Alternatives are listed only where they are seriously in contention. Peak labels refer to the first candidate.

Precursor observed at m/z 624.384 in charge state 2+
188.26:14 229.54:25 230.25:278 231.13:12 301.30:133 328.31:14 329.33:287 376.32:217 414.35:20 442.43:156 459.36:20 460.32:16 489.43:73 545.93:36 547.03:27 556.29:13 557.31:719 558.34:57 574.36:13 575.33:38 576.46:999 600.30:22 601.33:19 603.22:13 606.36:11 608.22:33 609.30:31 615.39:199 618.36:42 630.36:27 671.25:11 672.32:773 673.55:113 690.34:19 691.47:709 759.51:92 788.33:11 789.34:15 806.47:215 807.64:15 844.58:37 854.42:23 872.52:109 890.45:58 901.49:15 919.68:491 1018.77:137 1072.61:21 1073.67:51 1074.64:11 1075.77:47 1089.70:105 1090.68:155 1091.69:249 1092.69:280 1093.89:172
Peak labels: 376.32 is y1 | 489.43 is y2 | 576.46 is y3 | 691.47 is y4 | 806.47 is y5 | 919.68 is y6 | 329.33 is b1 | 442.43 is b2 | 557.31 is b3 | 672.32 is b4 | 759.51 is b5 | 872.52 is b6 | 854.42 is b6-H2O | 301.30 is a1 | 414.35 is a2 | 844.58 is a6 | 615.39 is parent-H2O²⁺ | 807.64 is y5 iso1
Call: [TMT6plex]-VLDDSLK[TMT6plex] - 99%
Formula: C50[13C]8H100N10[15N]2O17; Calculated monoisotopic mass: 1246.7538 Da; Share of listed intensity explained: 70%; Backbone bonds with an ion: 6 of 6; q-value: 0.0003; From protein: Actin binding protein (PAPYR_5280, A0ABQ8UHQ0); Residues: 238-244; Protein's organism: Paratrimastix pyriformis

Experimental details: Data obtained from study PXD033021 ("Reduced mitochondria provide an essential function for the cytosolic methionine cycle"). This sample is of Paratrimastix pyriformis origin. Experimental condition: material: cells; tmt channels: differential centrifugation subcellular fractions (LOPIT). Cleaved with trypsin. Fragment spectra were generated by CID and measured on Orbitrap Fusion. The fragment scans are low resolution (about ±0.5 m/z).